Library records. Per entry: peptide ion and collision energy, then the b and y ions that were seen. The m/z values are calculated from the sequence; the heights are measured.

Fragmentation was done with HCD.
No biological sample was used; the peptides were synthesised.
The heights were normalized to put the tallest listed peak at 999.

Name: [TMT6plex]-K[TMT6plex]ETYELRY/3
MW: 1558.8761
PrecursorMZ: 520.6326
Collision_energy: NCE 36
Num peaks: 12
182.081 30 y1
294.218 50 b1(2+)
358.739 150 b2(2+)
409.263 140 b3(2+)
451.266 320 y3
490.794 200 b4(2+)
555.316 999 b5(2+)
580.309 50 y4
611.858 210 b6(2+)
743.372 80 y5
844.420 110 y6
973.463 100 y7

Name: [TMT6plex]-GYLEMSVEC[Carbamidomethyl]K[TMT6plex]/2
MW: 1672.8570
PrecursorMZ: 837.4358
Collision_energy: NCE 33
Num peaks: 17
287.192 430 b1
376.276 789 y1
450.255 759 b2
536.306 759 y2
563.339 460 b3
665.349 509 y3
692.382 999 b4
764.417 310 y4
823.422 549 b5
851.449 579 y5
910.454 500 b6
982.490 579 y6
1009.523 260 b7
1111.532 360 y7
1138.565 380 b8
1224.617 290 y8
1387.680 140 y9

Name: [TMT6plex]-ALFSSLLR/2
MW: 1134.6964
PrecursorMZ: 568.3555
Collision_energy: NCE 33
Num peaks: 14
175.119 999 y1
288.203 50 y2
301.207 340 b1
401.287 30 y3
414.291 240 b2
488.319 50 y4
561.360 190 b3
575.351 140 y5
648.392 170 b4
722.420 250 y6
735.424 749 b5
835.504 390 y7
848.508 789 b6
961.592 390 b7

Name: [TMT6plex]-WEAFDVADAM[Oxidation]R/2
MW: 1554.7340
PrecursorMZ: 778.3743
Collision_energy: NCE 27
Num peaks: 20
175.119 270 y1
322.154 20 y2
393.191 999 y3
416.250 330 b1
508.218 30 y4
545.292 420 b2
579.255 50 y5
616.329 220 b3
678.324 519 y6
763.398 130 b4
793.351 60 y7
878.425 779 b5
940.419 70 y8
977.493 130 b6
1011.456 110 y9
1048.530 100 b7
1140.499 80 y10
1163.557 569 b8
1234.594 80 b9
1381.630 30 b10

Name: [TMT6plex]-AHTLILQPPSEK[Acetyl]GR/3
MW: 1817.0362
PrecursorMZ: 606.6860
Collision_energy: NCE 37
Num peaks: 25
175.119 50 y1
219.637 40 b2(2+)
232.140 30 y2
270.161 380 b3(2+)
301.207 50 b1
326.703 649 b4(2+)
358.190 200 y6(2+)
383.245 420 b5(2+)
402.246 100 y3
406.717 450 y7(2+)
438.266 170 b2
439.787 60 b6(2+)
503.816 10 b7(2+)
531.289 30 y4
539.314 320 b3
618.321 120 y5
652.398 480 b4
715.373 440 y6
765.482 280 b5
812.426 999 y7
878.566 120 b6
940.485 70 y8
1006.625 50 b7
1053.569 70 y9
1166.653 10 y10

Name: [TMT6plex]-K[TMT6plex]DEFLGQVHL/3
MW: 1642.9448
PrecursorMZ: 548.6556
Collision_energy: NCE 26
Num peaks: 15
269.161 350 y2
294.218 10 b1(2+)
351.731 140 b2(2+)
368.229 30 y3
416.252 30 b3(2+)
489.787 50 b4(2+)
496.288 30 y4
546.329 120 b5(2+)
553.309 10 y5
574.839 100 b6(2+)
638.869 959 b7(2+)
666.393 20 y6
688.403 999 b8(2+)
756.932 20 b9(2+)
942.504 20 y8

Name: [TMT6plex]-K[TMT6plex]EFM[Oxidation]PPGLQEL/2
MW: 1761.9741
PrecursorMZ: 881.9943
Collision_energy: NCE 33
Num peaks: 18
132.102 90 y1
261.145 20 y2
389.203 80 y3
554.317 190 b5(2+)
587.428 110 b1
602.844 20 b6(2+)
631.354 280 b7(2+)
687.896 460 b8(2+)
716.471 130 b2
751.926 509 b9(2+)
753.414 999 y7
816.447 410 b10(2+)
863.539 270 b3
900.450 10 y8
1010.575 470 b4
1107.627 20 b5
1261.702 30 b7
1374.786 70 b8

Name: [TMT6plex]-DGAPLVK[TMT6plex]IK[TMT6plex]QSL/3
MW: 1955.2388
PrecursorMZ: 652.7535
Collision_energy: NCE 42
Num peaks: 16
345.197 999 b1
402.219 40 b2
473.256 140 b3
570.363 100 b7(2+)
587.900 30 y6(2+)
626.905 30 b8(2+)
637.434 30 y7(2+)
683.393 60 b5
704.450 110 y4
742.502 90 y9(2+)
778.021 20 y10(2+)
782.461 40 b6
806.532 160 y11(2+)
817.534 60 y5
1174.792 30 y6
1273.861 10 y7